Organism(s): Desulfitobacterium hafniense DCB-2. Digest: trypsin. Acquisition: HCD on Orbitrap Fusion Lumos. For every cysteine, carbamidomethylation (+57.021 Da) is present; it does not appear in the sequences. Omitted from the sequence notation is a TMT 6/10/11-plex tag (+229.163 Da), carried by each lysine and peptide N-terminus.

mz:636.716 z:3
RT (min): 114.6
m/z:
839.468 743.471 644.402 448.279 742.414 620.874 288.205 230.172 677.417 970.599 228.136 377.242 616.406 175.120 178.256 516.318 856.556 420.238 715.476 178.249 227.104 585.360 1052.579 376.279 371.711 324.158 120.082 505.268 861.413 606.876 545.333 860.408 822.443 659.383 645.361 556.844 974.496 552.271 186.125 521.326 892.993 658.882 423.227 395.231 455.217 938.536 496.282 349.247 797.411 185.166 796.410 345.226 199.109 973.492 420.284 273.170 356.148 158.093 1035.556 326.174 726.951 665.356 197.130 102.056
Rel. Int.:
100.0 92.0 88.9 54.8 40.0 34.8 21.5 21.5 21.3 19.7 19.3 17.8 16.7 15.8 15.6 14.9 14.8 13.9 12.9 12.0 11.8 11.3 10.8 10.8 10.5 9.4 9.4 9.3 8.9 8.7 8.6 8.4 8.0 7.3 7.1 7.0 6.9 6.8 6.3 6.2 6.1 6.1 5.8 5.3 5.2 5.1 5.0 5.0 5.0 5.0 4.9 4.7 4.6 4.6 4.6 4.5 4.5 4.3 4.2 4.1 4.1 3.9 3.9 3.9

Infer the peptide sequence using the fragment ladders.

The precursor, m/z 636.716 with charge state 3+, has neutral mass 1907.126 Da.

y ladder from the C-terminus, baseline water + proton = 19.018:
y1 175.120: +156.102 = R
y2 288.205: +113.085 = L/I
y4 516.318: +228.113 = perhaps D + L/I, or E + V, or M + P (order unknown)
y5 645.361: +129.043 = E
y6 742.414: +97.053 = P
y7 839.468: +97.054 = P
y8 938.536: +99.068 = V
y9 1052.579: +114.043 = N
MH+ exceeds the last y ion by 855.55, corresponding to a gap of unknown composition

b series, N-terminal residue first, counted from a proton (1.007):
b1 377.242: +376.235 = F with the terminal +229.16
b2 448.279: +71.037 = A
b3 545.333: +97.054 = P
b4 644.402: +99.069 = V
b5 743.471: +99.069 = V
b6 856.556: +113.085 = L/I
b7 970.599: +114.043 = N

That gives FAPVVLNVPPE[228.113]LR; these steps do not settle the rest. Any L could be I.

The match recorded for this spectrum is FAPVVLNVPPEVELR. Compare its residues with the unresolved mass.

228.113 = VE (calculated 228.111)
Calculated mass 1907.108 Da; observed 1907.126 Da.

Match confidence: almost certain, 99%
Marked peaks: y1 at 175.12, y2 at 288.21, y4 at 516.32, y5 at 645.36, y6 at 742.41, y6^2 at 371.71, y7 at 839.47, y7^2 at 420.24, y8 at 938.54, y9 at 1052.58, b1 at 377.24, b2 at 448.28, b3 at 545.33, b4 at 644.40, b5 at 743.47, b6 at 856.56, b7 at 970.60, y1-NH3 at 158.09, y7-NH3 at 822.44, y9-NH3 at 1035.56, a1 at 349.25, a2 at 420.28, a4 at 616.41, a5 at 715.48, int PV at 197.13, int PE-CO at 199.11, int PE at 227.10, int LN at 228.14, int PPE at 324.16, int PEV at 326.17, int VPPE at 423.23, int PEVE at 455.22, int PPEVE at 552.27, int PPEVEL at 665.36, E immonium at 102.06, F immonium at 120.08, whole tag at 230.17